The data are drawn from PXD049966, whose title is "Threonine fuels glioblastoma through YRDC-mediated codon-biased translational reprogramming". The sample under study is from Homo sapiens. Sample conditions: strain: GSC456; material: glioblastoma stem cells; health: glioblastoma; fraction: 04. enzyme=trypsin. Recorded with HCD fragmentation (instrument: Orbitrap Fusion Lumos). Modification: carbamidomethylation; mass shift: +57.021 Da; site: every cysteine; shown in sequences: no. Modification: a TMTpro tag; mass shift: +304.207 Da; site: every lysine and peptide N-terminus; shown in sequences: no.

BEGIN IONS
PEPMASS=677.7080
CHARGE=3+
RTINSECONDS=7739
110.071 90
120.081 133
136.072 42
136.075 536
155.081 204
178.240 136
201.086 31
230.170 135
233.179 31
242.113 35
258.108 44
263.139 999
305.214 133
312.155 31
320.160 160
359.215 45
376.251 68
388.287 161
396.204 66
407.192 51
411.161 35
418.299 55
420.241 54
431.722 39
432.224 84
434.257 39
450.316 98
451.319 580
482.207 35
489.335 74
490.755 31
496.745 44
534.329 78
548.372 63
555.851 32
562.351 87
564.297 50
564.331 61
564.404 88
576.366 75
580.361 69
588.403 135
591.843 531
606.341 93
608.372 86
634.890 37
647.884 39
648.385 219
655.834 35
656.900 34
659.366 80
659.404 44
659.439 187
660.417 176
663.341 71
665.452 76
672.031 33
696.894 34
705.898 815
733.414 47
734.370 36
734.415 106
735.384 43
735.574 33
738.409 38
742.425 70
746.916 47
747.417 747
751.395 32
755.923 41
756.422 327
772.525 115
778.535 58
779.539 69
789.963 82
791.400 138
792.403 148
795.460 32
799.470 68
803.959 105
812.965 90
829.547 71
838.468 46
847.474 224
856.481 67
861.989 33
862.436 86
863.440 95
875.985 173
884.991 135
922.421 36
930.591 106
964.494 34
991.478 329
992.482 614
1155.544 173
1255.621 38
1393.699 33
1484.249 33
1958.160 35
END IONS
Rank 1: ALVAIGTHDLDTLSGPF
Posterior probability: 99%
Precursor mass error: +0.6 ppm; Backbone bonds with an ion: 15 of 16; Protein: Phenylalanine--tRNA ligase beta subunit (FARSB, Q9NSD9); Species: Homo sapiens; Specificity: one end was not made by the enzyme
Annotation: imm. H at 110.071; imm. F at 120.081; internal GP at 155.081; internal SGP at 242.113; y2 at 263.139; whole tag at 305.214; y3 at 320.160; b1 at 376.251; y4 at 407.192; internal GTHD at 411.161; b2 at 489.335; b8 2+ at 534.329; b3 at 588.403; b9 2+ at 591.843; b10 2+ at 648.385; b4 at 659.439; prec-NH3 3+ at 672.031; b11-H2O 2+ at 696.894; b11 2+ at 705.898; b12-H2O 2+ at 747.417; b12 2+ at 756.422; b5 at 772.525; b13-H2O 2+ at 803.959; b13 2+ at 812.965; b6 at 829.547; b14-H2O 2+ at 847.474; b14 2+ at 856.481; b15-H2O 2+ at 875.985; b15 2+ at 884.991; b7 at 930.591